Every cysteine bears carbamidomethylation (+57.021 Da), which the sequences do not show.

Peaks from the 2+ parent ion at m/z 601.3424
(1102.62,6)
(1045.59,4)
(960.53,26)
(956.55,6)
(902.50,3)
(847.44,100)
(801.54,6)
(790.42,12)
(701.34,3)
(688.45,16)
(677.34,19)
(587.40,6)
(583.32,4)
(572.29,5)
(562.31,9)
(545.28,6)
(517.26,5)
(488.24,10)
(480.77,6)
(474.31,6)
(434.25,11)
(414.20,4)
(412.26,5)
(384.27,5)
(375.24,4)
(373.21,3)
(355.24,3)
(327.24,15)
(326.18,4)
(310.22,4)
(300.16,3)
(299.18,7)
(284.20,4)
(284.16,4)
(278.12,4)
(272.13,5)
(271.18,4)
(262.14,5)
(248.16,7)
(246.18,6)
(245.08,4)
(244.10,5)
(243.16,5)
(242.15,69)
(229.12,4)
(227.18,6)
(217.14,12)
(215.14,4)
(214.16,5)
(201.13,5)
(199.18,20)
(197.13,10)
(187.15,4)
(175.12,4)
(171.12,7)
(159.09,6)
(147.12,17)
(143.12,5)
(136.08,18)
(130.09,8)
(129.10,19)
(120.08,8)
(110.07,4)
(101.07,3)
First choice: AGLIGIDQWTK, probability 99%
Formula: C55H88N14O16; Monoisotopic mass: 1200.6503 Da; Precursor mass error: +16.6 ppm; Matched intensity: 67%; Bonds covered: 8 of 10; Source protein: Lipoprotein signal peptidase (lspA, A0A2X0S0N5); Protein positions: 26-36; Protein's organism: Brochothrix thermosphacta; Observed mass: 1200.670 Da; Peptide ends: one end was not made by the enzyme; Residues the ladder does not order: A1-L3
Identified fragments: 101.07 is a2, 129.10 is y1-H2O, 130.09 is y1-NH3, 143.12 is int GL-CO, 147.12 is y1, 159.09 is W immonium, 171.12 is int GL, 199.18 is int LI-CO, 201.13 is int ID-CO, 214.16 is a3, 227.18 is int LI, 229.12 is int ID, 242.15 is b3, 244.10 is int DQ, 248.16 is y2, 284.20 is int GLI, 327.24 is a4, 355.24 is b4, 384.27 is a5, 412.26 is b5, 414.20 is int GIDQ, 434.25 is y3, 480.77 is y8^2, 545.28 is y4-NH3, 562.31 is y4, 677.34 is y5, 790.42 is y6, 847.44 is y7, 960.53 is y8

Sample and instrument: The sample: material: bacterial cells; medium: meat simulation medium; time: exponential growth phase. The digest was prepared with trypsin. Spectra were recorded on Q Exactive HF-X using HCD fragmentation.